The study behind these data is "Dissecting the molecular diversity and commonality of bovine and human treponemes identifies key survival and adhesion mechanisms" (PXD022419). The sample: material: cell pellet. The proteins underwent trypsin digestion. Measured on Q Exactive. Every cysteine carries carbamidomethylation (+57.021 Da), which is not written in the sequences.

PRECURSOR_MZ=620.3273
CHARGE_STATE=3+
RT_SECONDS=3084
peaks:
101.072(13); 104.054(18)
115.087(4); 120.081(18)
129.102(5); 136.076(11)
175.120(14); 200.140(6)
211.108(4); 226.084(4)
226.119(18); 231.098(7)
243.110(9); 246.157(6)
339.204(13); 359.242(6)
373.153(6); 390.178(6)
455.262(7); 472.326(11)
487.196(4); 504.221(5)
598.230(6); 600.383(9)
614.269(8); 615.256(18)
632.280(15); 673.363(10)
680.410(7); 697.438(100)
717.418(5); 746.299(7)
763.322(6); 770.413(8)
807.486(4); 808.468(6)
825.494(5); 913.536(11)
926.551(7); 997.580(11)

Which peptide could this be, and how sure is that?
QNFNQMVATQPQLIAR
Assignment confidence: 99%

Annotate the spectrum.
101.072 a1; 104.054 Imm-M; 120.081 Imm-F; 175.120 y1; 226.084 b2-NH3; 226.119 int QP; 243.110 b2; 246.157 y2; 339.204 int PQL; 359.242 y3; 373.153 b3-NH3; 390.178 b3; 455.262 y8-NH3^2; 472.326 y4; 487.196 b4-NH3; 504.221 b4; 600.383 y5; 614.269 b5-H2O; 615.256 b5-NH3; 632.280 b5; 680.410 y6-NH3; 697.438 y6; 746.299 b6-NH3; 763.322 b6; 808.468 y7-NH3; 825.494 y7; 926.551 y8; 997.580 y9